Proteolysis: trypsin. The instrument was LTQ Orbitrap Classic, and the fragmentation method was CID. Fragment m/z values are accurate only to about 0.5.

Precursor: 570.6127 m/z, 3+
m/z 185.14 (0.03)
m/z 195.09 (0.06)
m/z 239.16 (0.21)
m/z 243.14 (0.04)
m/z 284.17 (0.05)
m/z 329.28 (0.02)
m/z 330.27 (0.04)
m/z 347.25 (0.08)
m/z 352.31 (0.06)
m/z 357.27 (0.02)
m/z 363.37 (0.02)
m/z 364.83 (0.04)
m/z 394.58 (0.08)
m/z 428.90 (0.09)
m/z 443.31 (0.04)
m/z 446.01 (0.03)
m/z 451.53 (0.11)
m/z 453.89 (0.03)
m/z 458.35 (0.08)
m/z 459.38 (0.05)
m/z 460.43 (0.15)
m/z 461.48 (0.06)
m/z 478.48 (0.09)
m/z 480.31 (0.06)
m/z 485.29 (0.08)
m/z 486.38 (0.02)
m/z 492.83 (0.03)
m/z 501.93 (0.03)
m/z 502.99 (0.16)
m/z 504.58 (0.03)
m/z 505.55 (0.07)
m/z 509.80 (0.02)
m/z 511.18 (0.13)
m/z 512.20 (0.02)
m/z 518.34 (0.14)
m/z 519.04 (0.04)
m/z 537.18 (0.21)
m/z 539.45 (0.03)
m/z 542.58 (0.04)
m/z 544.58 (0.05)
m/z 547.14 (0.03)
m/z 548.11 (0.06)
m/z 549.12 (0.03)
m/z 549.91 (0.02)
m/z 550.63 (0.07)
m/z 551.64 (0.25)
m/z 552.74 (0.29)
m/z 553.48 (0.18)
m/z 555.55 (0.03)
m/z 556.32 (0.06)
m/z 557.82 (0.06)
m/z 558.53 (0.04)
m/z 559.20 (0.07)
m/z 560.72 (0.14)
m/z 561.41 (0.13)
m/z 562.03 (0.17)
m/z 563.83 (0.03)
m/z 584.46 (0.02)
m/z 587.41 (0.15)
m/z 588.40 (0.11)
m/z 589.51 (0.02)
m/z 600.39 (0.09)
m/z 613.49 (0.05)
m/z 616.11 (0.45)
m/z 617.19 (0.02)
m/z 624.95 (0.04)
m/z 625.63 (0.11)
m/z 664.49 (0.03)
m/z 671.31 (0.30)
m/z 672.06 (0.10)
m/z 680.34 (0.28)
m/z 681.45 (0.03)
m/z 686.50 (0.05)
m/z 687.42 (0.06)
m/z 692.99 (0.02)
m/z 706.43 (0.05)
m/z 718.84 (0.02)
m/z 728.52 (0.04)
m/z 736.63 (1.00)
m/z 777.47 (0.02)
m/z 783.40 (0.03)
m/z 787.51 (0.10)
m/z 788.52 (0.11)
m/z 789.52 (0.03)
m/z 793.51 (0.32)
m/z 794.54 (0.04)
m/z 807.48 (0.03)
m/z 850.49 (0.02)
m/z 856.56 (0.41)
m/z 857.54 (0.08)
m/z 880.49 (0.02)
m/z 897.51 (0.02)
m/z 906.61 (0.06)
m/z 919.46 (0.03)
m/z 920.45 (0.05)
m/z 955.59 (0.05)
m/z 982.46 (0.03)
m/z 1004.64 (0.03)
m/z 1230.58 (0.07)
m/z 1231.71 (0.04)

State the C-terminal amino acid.
The residue is arginine (R).

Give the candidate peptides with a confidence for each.
THLQPEFEKDYFR
Confidence in the match: 0.99
Runners-up: nothing close

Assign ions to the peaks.
b2 = 239.16 | b3 = 352.31 | b4 = 480.31 | y3 = 485.29 | y3 iso1 = 486.38 | y7^2 = 502.99 | y12^3 = 537.18 | y4 = 600.39 | y9^2 = 616.11 | y10-NH3^2 or y10-H2O^2 = 671.31 | b6 = 706.43 | y5 = 728.52 | y11^2 = 736.63 | b8 = 982.46 | y9 = 1230.58 | y9 iso1 = 1231.71

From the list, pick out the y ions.
y3, y4, y5, y7, y9, y11 and y12.

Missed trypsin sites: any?
The enzyme failed to cut after K9, giving a count of 1.

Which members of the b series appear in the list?
b2, b3, b4, b6 and b8.

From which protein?
Uracil-DNA glycosylase (ung, Q8A5V6), residues 11 to 23.